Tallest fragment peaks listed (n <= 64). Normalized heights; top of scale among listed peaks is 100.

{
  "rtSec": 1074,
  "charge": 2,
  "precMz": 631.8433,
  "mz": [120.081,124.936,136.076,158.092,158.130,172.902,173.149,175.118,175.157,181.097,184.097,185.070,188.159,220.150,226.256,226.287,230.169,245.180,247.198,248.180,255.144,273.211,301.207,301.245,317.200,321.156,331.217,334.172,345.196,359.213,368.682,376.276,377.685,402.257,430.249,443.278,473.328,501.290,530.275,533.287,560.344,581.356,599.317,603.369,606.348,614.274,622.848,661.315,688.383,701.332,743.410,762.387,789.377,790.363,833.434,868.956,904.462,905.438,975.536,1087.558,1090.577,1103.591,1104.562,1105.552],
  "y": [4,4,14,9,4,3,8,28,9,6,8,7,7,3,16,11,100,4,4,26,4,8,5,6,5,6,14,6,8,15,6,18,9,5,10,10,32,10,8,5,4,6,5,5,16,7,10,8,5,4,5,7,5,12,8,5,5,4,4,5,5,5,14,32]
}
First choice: (tmt)-EAAC(cam)EPK(tmt)
Confidence: near certain, 98%
Runners-up: none found
Modified residues: a TMT 6/10/11-plex tag on the N-terminus, carbamidomethylation on C4 and a TMT 6/10/11-plex tag on K7; Theoretical neutral mass: 1261.6742 Da; Intensity explained: 39%; Backbone bonds with an ion: 6 of 6; Species: Homo sapiens; Precursor neutral mass: 1261.672 Da; Residues whose order the peaks leave open: none
Ion assignments:
230.169,cleaved tag
331.217,a1
359.213,b1
376.276,y1
402.257,a2
430.249,b2
473.328,y2
501.290,b3
622.848,precursor-H2O^2
661.315,b4
762.387,y4
790.363,b5
833.434,y5
904.462,y6

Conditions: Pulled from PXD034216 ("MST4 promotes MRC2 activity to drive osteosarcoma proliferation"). Sampled organism(s): Homo sapiens. Recorded for this sample: strain: SaOS-2; material: osteosarcoma cells; tmt mix: MST4 overexpression and empty vector control, three replicates each. Proteins were cut into peptides with trypsin. Precursors were fragmented using HCD; instrument: Orbitrap Fusion.